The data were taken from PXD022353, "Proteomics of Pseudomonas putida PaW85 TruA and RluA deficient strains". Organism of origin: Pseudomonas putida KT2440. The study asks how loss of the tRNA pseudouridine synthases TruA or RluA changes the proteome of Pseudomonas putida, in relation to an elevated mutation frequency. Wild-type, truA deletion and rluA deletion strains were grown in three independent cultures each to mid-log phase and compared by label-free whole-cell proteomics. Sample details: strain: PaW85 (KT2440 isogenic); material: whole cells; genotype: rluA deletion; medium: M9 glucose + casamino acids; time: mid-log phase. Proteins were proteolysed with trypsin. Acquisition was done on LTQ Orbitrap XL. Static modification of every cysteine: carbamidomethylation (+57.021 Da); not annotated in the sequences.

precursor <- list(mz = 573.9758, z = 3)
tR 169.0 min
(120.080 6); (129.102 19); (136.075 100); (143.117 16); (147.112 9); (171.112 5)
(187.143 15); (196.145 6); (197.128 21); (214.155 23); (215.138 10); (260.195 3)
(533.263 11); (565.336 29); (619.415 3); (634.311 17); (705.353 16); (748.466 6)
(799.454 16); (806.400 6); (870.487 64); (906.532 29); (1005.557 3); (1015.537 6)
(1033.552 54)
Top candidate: GLLTLTSDLTATGNSQK
Assignment confidence: good, 90%
Other possibilities: none found
Mods: none
Chemical formula: C72H126N20O28
Explained intensity: 20%
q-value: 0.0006
Protein: AsmA domain-containing protein (PP_0287, Q88R47)
Measured neutral mass: 1718.906 Da
Order not fixed by the main ion series: G1-L2, L3-L9, G13-Q16
Ion assignments: {"147.112": "y1", "533.263": "y5", "634.311": "y6", "705.353": "y7", "806.400": "y8", "171.112": "b2", "129.102": "y1-H2O", "143.117": "a2"}